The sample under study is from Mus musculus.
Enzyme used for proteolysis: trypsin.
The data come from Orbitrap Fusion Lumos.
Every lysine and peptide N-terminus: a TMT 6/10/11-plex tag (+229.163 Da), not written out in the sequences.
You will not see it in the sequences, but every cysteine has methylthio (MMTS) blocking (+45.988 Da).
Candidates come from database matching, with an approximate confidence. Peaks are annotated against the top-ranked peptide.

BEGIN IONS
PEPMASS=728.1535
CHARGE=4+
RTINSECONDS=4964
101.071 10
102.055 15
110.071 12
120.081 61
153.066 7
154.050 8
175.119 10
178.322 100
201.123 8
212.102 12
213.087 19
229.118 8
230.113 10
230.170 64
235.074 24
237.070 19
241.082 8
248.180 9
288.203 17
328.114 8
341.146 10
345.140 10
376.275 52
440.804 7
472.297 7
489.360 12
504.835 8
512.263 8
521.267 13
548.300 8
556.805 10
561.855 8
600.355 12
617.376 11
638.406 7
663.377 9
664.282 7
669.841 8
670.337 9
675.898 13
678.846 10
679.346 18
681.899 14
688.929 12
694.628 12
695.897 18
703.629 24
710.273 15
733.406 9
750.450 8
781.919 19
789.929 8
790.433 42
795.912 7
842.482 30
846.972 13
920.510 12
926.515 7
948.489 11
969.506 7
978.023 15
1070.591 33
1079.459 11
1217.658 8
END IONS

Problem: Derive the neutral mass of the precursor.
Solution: Evaluating 4 × (m/z − 1.00728) gives 2908.585 Da.

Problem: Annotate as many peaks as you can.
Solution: 376.275 y1 +K | 440.804 y3++ +FK | 504.835 y4++ +Q | 561.855 y5++ +N | 675.898 y7++ +NN | 733.406 y8++ +D | 790.433 y9++ +N | 846.972 y10++ +I | 920.510 y11++ +F | 978.023 y12++ +D | 472.297 b2 +LE | 600.355 b3 +Q | 842.482 b5 +EI | 1070.591 b7 +LD | 1217.658 b8 +F | 781.919 y9-NH3++ | 969.506 y12-NH3++ | 101.071 immonium Q | 102.055 immonium E | 120.081 immonium F | 230.170 whole tag

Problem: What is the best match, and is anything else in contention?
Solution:
* LEQEILDFINDNNNQFKK (almost certain)

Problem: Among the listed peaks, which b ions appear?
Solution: b2, b3, b5, b7 and b8.

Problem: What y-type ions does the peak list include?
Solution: y1, y3, y4, y5, y7, y8, y9, y10, y11 and y12.